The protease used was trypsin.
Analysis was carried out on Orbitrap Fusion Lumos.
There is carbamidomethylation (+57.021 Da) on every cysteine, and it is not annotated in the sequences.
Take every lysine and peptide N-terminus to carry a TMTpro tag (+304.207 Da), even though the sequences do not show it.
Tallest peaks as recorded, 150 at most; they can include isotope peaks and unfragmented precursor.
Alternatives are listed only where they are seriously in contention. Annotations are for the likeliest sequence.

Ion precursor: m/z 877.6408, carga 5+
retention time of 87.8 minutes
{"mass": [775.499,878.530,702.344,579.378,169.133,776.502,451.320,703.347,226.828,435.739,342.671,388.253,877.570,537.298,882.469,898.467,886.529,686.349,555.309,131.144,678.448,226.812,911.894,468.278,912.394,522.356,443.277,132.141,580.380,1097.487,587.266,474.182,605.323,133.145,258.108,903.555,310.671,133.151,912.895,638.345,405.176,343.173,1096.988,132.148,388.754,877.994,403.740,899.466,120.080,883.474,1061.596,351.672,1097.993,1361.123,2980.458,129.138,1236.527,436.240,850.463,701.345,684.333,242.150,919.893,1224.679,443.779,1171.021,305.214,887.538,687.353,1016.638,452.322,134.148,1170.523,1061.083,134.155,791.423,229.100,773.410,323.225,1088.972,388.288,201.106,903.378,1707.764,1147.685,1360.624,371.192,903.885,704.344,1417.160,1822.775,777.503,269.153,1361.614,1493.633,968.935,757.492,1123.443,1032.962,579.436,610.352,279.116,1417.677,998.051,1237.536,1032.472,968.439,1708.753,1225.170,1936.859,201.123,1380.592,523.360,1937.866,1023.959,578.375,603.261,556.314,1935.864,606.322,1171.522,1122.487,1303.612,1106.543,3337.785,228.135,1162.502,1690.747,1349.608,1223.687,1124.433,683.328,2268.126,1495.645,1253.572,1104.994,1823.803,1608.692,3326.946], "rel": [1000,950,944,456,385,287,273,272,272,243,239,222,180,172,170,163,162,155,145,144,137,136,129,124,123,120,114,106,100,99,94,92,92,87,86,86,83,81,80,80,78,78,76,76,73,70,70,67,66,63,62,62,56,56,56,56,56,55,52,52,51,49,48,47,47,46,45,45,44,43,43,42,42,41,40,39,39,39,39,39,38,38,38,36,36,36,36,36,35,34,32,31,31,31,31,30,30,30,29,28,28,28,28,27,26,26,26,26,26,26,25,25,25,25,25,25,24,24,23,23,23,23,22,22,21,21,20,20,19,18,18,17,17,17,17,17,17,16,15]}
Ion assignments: 775.50 = y5, 702.34 = b3, 579.38 = y3, 776.50 = y5 isotope, 451.32 = y1, 703.35 = b3 isotope, 388.25 = y5++, 537.30 = b2-H2O, 898.47 = b5, 886.53 = y6-NH3, 555.31 = b2, 131.14 = tag reporter, 678.45 = y4, 468.28 = b1, 522.36 = y2, 132.14 = tag reporter, 580.38 = y3 isotope, 587.27 = internal-PMMNI, 474.18 = internal-PMMN, 133.15 = tag reporter, 258.11 = internal-QE, 903.56 = y6, 133.15 = tag reporter, 638.35 = b3-CH4SO, 405.18 = internal-QEF, 132.15 = tag reporter, 388.75 = y5++ isotope, 899.47 = b5 isotope, 120.08 = immonium F, 1361.12 = b22++ isotope, 129.14 = tag reporter, 684.33 = b3-H2O, 242.15 = internal-IQ, 305.21 = cleaved tag, 887.54 = y6-NH3 isotope, 1016.64 = y7, 452.32 = y1 isotope, 134.15 = tag reporter, 134.16 = tag reporter, 229.10 = internal-PM, 201.11 = internal-PM-CO, 1147.69 = y8, 1360.62 = b22++, 371.19 = internal-IQE, 704.34 = b3 2nd isotope, 1417.16 = b23++, 777.50 = y5 2nd isotope, 1361.61 = b22++ 2nd isotope, 279.12 = internal-FM, 523.36 = y2 isotope, 556.31 = b2 isotope, 228.14 = internal-NI, 1253.57 = b20++
Call: YSM(+15.99)PVPMMNIINGGEHADNNVDIQEFMIQPVGAK (prob. 85%); alternatively something else (prob. 15%)
Modified residues: oxidation on M3
Chemical formula: C179[13C]14H305N45[15N]4O58S4
Calculated mass: 4383.1657 Da
Precursor mass error: +0.4 ppm
Share of listed intensity explained: 53%
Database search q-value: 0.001
Observed mass: 4383.168 Da
Residues the ladder does not order: P4-V5, P6-N20, V21-D22, Q24-F26